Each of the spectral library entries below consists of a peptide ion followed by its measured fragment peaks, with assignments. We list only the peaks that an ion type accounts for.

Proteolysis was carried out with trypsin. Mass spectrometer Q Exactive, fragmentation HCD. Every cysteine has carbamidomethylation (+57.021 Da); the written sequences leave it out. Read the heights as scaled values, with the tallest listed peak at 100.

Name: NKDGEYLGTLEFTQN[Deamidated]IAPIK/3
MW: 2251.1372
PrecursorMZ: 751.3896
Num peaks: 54
159.08 5 int. GT
169.10 6 int. AP
183.15 25 int. PI-28
187.14 10 int. TL-28
201.12 5 int. N[Deamidated]I-28
211.14 15 int. PI
215.14 13 int. TL
221.13 7 int. FT-28
226.12 11 b2-17
229.12 4 int. N[Deamidated]I
230.11 9 int. TQ
231.11 6 int. FT-18
243.13 16 int. LE
243.15 9 b2
244.09 10 int. QN[Deamidated]
249.12 12 int. FT
249.16 8 int. YL-28
254.15 12 int. LGT-18
260.20 11 y2
272.16 4 int. LGT
277.15 4 int. YL
282.18 5 int. IAP
302.10 9 int. DGE
339.24 5 y3-18
345.14 15 int. TQN[Deamidated]
350.13 4 int. GEY
357.18 4 int. QN[Deamidated]I
357.25 100 y3
358.17 6 b3
428.29 54 y4
465.16 6 int. DGEY
480.73 8 b9-18^2
489.73 4 b9^2
492.21 9 int. FTQN[Deamidated]
541.37 17 y5
544.24 11 b5
656.40 25 y6
707.30 21 b6
767.43 11 y7-17
784.46 23 y7
820.38 18 b7
877.40 12 b8
885.50 41 y8
960.44 23 b9-18
978.45 24 b9
1014.57 4 y9-18
1032.57 41 y9
1073.53 4 b10-18
1091.54 9 b10
1143.61 7 y10-18
1161.62 30 y10
1202.57 5 b11-18
1220.58 14 b11
1274.70 6 y11
Assignment confidence: 95%

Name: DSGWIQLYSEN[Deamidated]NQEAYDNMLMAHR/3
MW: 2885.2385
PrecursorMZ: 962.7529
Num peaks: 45
214.15 17 int. IQ-28
216.11 33 int. GW-28
217.08 10 int. SE
230.08 11 int. N[Deamidated]N
242.08 32 b3-18
242.15 58 int. IQ
244.11 49 int. GW
258.11 10 int. QE
260.09 14 b3
312.18 53 y2
331.14 23 int. SGW
355.23 17 int. IQL
358.14 10 int. N[Deamidated]NQ
383.21 76 y3
405.21 16 int. QLY
418.17 100 a4
428.16 15 b4-18
446.17 97 b4
487.18 10 int. EN[Deamidated]NQ
514.26 68 y4
531.26 13 a5
541.24 9 b5-18
559.25 29 b5
627.34 42 y5
687.31 14 b6
758.38 21 y6
796.85 11 y13^2
797.34 12 y13^2 M+1
800.39 13 b7
854.36 16 y14^2
872.42 65 y7
987.45 56 y8
1035.43 10 y17-17^2
1043.93 21 y17^2
1100.47 11 y18^2
1100.98 17 y18^2 M+1
1150.51 72 y9
1155.49 14 y19-18^2
1156.00 28 y19-17^2
1221.55 84 y10
1350.59 40 y11
1478.65 20 y12
1592.69 21 y13
1707.72 27 y14
1923.80 15 y16
Assignment confidence: 85%
Not ruled out: DSGWIQLYSENN[Deamidated]QEAYDNMLMAHR, 10%

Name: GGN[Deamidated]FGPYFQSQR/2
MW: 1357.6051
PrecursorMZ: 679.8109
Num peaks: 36
115.05 14 b2
120.08 100 imm. F
127.09 8 int. GP-28
136.08 20 imm. Y
155.08 13 int. GP
158.09 9 y1-17
173.06 3 int. GN[Deamidated]
175.12 20 y1
177.10 3 int. FG-28
202.08 3 a3
205.10 7 int. FG
230.08 41 b3
233.13 16 int. PY-28
261.12 8 int. PY
303.18 5 y2
318.14 6 int. GPY
320.12 3 int. GN[Deamidated]F
349.15 13 a4
373.18 3 y3-17
377.14 2 b4
390.21 20 y3
406.17 7 a5
416.16 3 b5-18
434.17 7 b5
463.23 18 y7^2
491.74 4 y8^2
501.24 3 y4-17
518.27 21 y4
648.31 2 y5-17
665.34 34 y5
828.40 17 y6
908.43 3 y7-17
925.45 56 y7
965.45 4 y8-17
982.47 59 y8
1129.54 3 y9
Assignment confidence: 99%

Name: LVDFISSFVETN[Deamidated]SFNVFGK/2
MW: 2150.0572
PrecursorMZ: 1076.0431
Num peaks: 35
185.16 33 a2
186.12 10 y2-18
201.12 12 int. IS
204.13 30 y2
213.16 33 b2
233.16 12 int. FI-28
235.11 31 int. SF
261.16 12 int. FI
263.10 34 int. DF
328.19 100 b3
330.18 9 int. FIS-18
348.19 10 int. FIS
351.20 54 y3
361.19 7 int. FNV
362.17 24 int. VDF
376.19 40 int. DFI
447.26 45 a4
450.27 12 y4
463.22 8 int. DFIS
475.26 39 b4
560.34 8 a5
564.31 18 y5
588.34 10 b5
711.38 12 y6
798.41 36 y7
913.44 24 y8
1014.49 29 y9
1125.52 9 y10-18
1143.53 29 y10
1242.61 32 y11
1389.67 19 y12
1476.70 19 y13
1545.73 7 y14-18
1563.74 42 y14
1676.82 9 y15
Assignment confidence: 99%